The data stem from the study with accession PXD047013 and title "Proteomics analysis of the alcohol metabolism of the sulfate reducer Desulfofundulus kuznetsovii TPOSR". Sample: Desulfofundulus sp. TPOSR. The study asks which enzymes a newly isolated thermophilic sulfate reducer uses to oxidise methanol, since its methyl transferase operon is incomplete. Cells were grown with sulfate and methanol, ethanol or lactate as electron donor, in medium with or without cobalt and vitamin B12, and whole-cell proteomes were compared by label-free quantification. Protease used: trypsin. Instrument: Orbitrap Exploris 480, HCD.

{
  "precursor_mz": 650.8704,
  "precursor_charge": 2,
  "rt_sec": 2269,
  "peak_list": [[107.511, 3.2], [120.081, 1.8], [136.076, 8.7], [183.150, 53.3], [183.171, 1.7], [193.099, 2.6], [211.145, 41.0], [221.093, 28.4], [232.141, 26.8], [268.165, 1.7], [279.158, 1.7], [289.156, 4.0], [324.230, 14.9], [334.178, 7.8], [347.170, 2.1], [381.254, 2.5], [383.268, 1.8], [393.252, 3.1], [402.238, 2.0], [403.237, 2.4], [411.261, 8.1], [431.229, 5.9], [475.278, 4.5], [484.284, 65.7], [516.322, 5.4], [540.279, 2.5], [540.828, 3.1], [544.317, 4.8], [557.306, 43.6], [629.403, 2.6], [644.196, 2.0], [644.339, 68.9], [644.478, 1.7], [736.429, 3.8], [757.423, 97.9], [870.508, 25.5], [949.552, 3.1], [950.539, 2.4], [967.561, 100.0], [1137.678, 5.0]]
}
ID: YGLPILSPIDGR, probability 99%
PTMs: none; Source protein: Isoleucine--tRNA ligase (ileS, A0A1M6CHS0); Residues: 340-351; Precursor neutral mass: 1299.726 Da; Stretches of unproven order: P8-I9, G11-R12
Peak identities:
y2: 232.141
y3: 347.170
y5: 557.306
y6: 644.339
y7: 757.423
y8: 870.508
y9: 967.561
y9++: 484.284
y10++: 540.828
y11: 1137.678
b2: 221.093
b3: 334.178
b4: 431.229
b5: 544.317
y5-NH3: 540.279
y9-H2O: 949.552
y9-NH3: 950.539
y9-H2O++: 475.278
a2: 193.099
a4: 403.237
a5: 516.322
int(LP-CO): 183.150
int(LP): 211.145
int(GLP): 268.165
int(LPI): 324.230
int(GLPI): 381.254
int(PILS): 411.261
imm. Y: 136.076